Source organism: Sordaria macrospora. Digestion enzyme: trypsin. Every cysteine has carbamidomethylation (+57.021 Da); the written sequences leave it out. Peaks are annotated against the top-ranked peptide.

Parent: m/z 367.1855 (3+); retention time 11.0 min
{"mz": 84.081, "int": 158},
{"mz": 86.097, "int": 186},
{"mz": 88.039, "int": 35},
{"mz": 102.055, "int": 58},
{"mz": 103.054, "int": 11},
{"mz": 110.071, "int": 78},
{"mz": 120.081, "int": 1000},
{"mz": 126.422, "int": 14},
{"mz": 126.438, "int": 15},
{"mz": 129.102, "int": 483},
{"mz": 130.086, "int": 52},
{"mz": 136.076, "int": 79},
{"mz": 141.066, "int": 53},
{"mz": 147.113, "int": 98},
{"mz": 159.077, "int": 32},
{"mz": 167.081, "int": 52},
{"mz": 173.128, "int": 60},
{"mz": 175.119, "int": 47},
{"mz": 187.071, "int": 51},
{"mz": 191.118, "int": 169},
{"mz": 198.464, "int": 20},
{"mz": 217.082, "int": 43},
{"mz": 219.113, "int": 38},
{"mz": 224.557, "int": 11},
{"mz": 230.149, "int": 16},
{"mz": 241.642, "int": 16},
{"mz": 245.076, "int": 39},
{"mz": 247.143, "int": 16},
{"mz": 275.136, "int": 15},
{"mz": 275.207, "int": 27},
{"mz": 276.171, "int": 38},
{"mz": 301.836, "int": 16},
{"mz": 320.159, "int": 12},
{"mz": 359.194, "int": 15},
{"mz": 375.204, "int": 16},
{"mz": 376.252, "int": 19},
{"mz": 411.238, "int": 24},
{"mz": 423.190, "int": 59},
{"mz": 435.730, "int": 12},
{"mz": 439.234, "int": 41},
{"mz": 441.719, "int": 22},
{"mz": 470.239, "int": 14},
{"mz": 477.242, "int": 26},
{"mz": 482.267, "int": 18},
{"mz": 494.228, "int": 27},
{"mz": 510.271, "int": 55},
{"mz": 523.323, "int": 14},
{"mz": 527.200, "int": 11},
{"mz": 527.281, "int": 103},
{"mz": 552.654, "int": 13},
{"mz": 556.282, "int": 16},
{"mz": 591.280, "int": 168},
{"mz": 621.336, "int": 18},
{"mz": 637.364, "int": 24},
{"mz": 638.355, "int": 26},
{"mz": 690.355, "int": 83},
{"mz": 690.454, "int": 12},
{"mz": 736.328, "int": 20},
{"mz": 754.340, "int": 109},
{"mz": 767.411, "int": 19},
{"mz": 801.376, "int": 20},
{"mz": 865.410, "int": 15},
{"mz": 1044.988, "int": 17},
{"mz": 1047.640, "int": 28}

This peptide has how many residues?
Its length is 9 residues.

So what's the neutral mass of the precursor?
It is 1098.535 Da, since (m/z − 1.00728) × 3 gives that value.

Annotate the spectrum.
y1 147.113, y2 275.207, y3 376.252, y4 523.323, y5 637.364, b2 219.113, y1-H2O 129.102, y1-NH3 130.086, a2 191.118, imm(K-NH3) 84.081, imm(D) 88.039, imm(E) 102.055, imm(F) 120.081

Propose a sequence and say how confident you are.
FADENFTKK [99%]
Further peaks fit a co-eluting peptide: AFKYPAM[Oxidation]EK [z=3] - y3 423.190, y4 494.228, b4 510.271, y5 591.280, y6 754.340